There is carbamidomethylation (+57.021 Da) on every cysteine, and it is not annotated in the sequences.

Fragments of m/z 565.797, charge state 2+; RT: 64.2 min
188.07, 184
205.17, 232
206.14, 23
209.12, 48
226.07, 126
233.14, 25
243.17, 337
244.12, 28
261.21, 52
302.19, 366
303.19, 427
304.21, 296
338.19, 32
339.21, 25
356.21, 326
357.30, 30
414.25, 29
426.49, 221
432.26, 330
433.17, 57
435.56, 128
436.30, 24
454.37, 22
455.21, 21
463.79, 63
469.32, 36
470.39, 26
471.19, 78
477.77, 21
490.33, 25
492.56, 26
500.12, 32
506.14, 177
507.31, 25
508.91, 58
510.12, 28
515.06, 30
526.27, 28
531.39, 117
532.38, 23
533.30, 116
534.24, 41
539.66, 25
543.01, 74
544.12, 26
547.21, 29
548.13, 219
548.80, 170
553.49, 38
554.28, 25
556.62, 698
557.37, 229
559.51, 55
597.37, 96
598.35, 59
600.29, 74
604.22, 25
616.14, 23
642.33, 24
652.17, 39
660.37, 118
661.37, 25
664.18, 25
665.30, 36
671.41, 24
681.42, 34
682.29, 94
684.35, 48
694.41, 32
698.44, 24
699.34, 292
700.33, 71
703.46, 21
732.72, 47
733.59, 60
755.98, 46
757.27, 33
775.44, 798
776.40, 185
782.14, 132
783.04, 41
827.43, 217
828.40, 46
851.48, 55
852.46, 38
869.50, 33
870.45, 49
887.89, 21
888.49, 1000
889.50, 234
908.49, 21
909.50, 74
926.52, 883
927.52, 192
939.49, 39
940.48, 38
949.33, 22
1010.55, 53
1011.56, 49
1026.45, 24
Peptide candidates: {"NQIDEVKVW": "99%"}
Modified residues: none
Formula: C51H79N13O16
Theoretical neutral mass: 1129.5768 Da
Intensity explained: 63%
Bond coverage: 7 of 8
From protein: Alpha-2-HS-glycoprotein (AHSG, P02765)
Taxon: Homo sapiens
Measured neutral mass: 1129.579 Da
Order taken from the database: N1-Q2
Labelled peaks: y7 at 888.49; b8 at 926.52; y6 at 775.44; precursor-H2O²⁺ at 556.62; b2 at 243.17; y3 at 432.26; b3 at 356.21; y2 at 304.21; b6 at 699.34; y7 13C at 889.50; y1 at 205.17; b7 at 827.43; b8 13C at 927.52; y6 13C at 776.40; y1-NH3 at 188.07; b2-NH3 at 226.07; y5 at 660.37; y4 at 531.39; b6-NH3 at 682.29; b4 at 471.19; b5 at 600.29; b8-NH3 at 909.50; b6 13C at 700.33; y3 13C at 433.17; y7-H2O at 870.45; b7 13C at 828.40; b6-H2O at 681.42; b3-H2O at 338.19; b3 13C at 357.30; y5 13C at 661.37; y4 13C at 532.38; b8-H2O at 908.49

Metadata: Organism: Homo sapiens. Recorded for this sample: method: Orbitrap Fusion Lumos, chymotrypsin digest, CID. Protease for the digest: chymotrypsin. The peptide ions were fragmented by CID. The fragment scans are low resolution (about ±0.5 m/z).